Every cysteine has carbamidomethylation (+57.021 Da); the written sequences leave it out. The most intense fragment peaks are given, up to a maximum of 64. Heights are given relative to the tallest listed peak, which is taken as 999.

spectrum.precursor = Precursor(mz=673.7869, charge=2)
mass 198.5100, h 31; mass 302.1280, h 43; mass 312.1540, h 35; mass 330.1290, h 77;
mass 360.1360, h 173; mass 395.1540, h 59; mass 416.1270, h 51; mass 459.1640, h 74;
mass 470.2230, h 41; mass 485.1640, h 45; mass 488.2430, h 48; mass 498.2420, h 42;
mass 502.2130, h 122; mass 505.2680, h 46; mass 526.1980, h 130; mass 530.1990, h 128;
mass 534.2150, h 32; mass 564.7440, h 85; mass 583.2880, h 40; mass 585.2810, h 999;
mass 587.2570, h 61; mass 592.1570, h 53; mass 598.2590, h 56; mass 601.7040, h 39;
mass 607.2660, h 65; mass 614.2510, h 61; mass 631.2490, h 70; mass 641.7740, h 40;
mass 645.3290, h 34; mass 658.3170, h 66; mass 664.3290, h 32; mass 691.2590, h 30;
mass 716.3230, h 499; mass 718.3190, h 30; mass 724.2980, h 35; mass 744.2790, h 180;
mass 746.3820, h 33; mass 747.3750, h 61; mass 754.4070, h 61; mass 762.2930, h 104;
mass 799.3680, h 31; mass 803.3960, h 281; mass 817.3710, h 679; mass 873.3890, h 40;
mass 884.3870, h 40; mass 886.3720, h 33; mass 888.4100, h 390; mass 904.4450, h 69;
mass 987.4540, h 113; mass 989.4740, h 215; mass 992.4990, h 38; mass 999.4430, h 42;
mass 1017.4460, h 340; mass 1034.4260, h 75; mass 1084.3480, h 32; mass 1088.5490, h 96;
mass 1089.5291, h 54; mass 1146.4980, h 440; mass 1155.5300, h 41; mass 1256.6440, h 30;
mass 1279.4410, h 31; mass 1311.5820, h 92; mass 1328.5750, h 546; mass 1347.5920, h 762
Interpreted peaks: 360.1360 y3 | 488.2430 y4 | 585.2810 y5 | 716.3230 y6 | 817.3710 y7 | 888.4100 y8 | 1017.4460 y9 | 1146.4980 y10 | 330.1290 b3 | 459.1640 b4 | 530.1990 b5 | 631.2490 b6 | 762.2930 b7 | 987.4540 b9 | 607.2660 b11++ | 470.2230 y4-H2O | 799.3680 y7-H2O | 999.4430 y9-H2O | 564.7440 y10-H2O++ | 744.2790 b7-H2O | 598.2590 b11-H2O++ | 302.1280 a3 | 502.2130 a5
Leading candidate: AEEEATMPKPED
Assignment confidence: 0.99
Chemical formula: C55H87N13O24S; Calculated mass: 1345.5708 Da; Error: -8.5 ppm; Explained intensity: 57%; Bonds covered: 9 of 11; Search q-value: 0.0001; Protein: Calnexin (PDIGIT_LOCUS5204, A0A9W4U9Y6); Residues: 440-451; Organism: Periconia digitata; Specificity: one end was not made by the enzyme

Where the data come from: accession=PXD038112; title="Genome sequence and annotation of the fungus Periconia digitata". The sample material stems from Periconia digitata. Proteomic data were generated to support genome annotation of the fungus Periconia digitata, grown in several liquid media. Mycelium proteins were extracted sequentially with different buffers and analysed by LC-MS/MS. The sample: strain: Y3 (CNCM I-4278); material: mycelium. Proteins were proteolysed with trypsin. Mass spectrometer: timsTOF Pro.